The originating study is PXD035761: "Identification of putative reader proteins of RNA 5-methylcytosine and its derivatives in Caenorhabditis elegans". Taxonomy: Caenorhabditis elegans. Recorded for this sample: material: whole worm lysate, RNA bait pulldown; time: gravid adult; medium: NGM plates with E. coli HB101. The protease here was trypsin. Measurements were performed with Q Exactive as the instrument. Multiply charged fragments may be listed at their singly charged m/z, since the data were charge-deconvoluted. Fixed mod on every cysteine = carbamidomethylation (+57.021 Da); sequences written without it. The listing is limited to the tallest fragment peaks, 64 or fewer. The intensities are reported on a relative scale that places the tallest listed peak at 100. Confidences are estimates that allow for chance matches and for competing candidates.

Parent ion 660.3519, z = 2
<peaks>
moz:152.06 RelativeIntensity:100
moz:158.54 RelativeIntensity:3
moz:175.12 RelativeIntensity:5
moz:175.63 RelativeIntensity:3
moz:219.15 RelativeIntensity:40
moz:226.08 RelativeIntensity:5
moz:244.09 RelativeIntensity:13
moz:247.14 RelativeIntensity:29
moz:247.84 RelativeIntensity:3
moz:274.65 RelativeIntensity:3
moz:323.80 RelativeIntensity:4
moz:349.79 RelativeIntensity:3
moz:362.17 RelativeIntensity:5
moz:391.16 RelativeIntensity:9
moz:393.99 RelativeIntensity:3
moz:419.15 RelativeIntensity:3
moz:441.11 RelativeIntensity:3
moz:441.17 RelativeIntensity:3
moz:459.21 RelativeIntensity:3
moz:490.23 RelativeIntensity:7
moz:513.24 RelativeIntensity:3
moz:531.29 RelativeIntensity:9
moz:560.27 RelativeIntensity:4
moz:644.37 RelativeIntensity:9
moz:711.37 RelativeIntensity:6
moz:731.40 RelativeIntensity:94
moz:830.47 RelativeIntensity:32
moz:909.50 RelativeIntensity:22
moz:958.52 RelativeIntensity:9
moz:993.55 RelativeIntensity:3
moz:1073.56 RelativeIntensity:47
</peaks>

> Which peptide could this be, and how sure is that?
VFDQVSLENLR
Posterior probability: 0.99

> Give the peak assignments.
m/z 175.12: y1
m/z 219.15: a2
m/z 244.09: int. DQ
m/z 247.14: b2
m/z 362.17: b3
m/z 391.16: int. FDQ
m/z 490.23: b4
m/z 531.29: y4
m/z 644.37: y5
m/z 731.40: y6
m/z 830.47: y7
m/z 958.52: y8
m/z 1073.56: y9

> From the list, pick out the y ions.
y1, y4, y5, y6, y7, y8 and y9.

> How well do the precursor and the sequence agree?
Theoretical m/z = 660.3513, thus error = +0.9 ppm.

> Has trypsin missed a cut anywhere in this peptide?
No site was missed.

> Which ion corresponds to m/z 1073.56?
The peak at m/z 1073.56 belongs to y9, i.e. the last 9 residues (DQVSLENLR), charge 1+.